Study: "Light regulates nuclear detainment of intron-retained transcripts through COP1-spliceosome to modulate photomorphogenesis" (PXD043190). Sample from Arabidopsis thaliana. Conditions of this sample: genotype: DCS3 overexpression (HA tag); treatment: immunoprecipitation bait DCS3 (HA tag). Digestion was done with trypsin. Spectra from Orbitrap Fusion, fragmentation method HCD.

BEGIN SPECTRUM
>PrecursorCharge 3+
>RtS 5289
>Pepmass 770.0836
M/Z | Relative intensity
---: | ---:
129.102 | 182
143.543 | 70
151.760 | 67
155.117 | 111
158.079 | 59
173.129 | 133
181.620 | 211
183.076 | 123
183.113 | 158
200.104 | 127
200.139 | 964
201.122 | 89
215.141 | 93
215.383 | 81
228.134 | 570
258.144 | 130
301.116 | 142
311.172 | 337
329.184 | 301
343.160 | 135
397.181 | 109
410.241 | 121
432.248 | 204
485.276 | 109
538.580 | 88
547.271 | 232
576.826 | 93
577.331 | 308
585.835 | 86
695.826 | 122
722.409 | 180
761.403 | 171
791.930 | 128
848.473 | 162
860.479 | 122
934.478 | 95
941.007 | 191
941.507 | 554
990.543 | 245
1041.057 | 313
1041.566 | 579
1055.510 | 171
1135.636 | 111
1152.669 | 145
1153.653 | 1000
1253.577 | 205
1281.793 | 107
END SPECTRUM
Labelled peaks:
| m/z | ion |
|---|---|
| 1153.653 | y11 |
| 200.139 | a2 |
| 1041.566 | y20++ iso1 |
| 228.134 | b2 |
| 311.172 | b3-H2O |
| 1041.057 | y20++ |
| 577.331 | y11++ |
| 329.184 | b3 |
| 990.543 | y19++ |
| 547.271 | y5 |
| 432.248 | y4 |
| 941.007 | y18++ |
| 129.102 | y1-H2O |
| 761.403 | y7 |
| 183.113 | internal TV-H2O |
| 301.116 | internal NDA |
| 173.129 | internal TV-CO |
| 258.144 | y2-H2O |
| 860.479 | y8 |
| 410.241 | b4-H2O |
| 1135.636 | y11-H2O |
| 485.276 | b5 |
| 215.141 | internal LT |
| 201.122 | internal TV |
Ranked matches: {"NLTVGELNDAKPPVVTLN(+0.98)GVEK": "90%"}
Mods: deamidation on N18 | Error: -1.4 ppm | Intensity explained: 68% | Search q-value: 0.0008 | Precursor neutral mass: 2307.229 Da | Residues the ladder does not order: N1-L2, E6-K11, P12-V14, T16-L17, G19-K22